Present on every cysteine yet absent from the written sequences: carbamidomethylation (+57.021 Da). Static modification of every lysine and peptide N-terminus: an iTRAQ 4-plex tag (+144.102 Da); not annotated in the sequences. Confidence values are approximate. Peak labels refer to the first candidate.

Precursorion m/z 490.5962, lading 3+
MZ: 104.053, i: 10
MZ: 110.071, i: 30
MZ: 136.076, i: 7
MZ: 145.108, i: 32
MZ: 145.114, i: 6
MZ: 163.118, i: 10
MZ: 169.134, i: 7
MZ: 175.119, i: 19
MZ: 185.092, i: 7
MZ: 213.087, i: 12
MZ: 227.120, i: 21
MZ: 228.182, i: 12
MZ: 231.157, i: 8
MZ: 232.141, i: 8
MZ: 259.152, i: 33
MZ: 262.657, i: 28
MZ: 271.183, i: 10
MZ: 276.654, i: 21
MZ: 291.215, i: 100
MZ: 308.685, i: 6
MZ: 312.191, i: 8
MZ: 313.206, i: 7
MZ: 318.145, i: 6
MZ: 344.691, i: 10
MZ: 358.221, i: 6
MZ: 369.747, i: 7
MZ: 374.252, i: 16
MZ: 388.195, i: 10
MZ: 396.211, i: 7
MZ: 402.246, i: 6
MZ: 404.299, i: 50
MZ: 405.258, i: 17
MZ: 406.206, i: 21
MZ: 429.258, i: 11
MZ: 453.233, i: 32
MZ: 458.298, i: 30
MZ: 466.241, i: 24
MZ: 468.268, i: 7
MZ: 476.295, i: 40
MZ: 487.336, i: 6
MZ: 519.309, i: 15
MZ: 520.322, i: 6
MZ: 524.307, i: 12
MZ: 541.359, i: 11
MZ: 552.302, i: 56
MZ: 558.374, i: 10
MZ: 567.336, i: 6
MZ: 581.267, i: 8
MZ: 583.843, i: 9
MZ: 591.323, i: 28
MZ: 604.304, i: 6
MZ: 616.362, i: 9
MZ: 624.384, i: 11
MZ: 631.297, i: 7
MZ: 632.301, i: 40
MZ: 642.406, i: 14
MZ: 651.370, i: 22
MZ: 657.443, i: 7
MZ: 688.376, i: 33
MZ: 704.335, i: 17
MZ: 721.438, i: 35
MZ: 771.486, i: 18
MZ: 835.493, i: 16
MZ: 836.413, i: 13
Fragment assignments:
| m/z | ion |
|---|---|
| 291.215 | y(1) |
| 405.258 | y(2) |
| 476.295 | y(3) |
| 591.323 | y(4) |
| 688.376 | y(5) |
| 344.691 | y(5)(2+) |
| 259.152 | b(1) |
| 396.211 | b(2) |
| 453.233 | b(3) |
| 227.120 | b(3)(2+) |
| 552.302 | b(4) |
| 276.654 | b(4)(2+) |
| 651.370 | b(5) |
| 231.157 | a(1) |
| 524.307 | a(4) |
| 185.092 | PD-CO internal |
| 213.087 | PD internal |
| 104.053 | imm M |
| 110.071 | imm H |
| 145.108 | cleaved tag |
Top hit: NHGVVMPDANK
Probability: 0.99
Modifications: only the fixed ones | Chemical formula: C57[13C]6H104N18[15N]2O18S | Precursor mass error: -2.2 ppm | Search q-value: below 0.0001 | Measured neutral mass: 1468.767 Da | Residues whose order the peaks leave open: none

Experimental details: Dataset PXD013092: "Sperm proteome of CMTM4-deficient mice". This one is from Mus musculus. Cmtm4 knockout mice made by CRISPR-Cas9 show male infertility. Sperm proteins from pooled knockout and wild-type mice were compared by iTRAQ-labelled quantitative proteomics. Sample details: material: sperm; itraq mix: Cmtm4 knockout and wild type. Protein cleavage by trypsin. The experiment used Q Exactive as its mass spectrometer.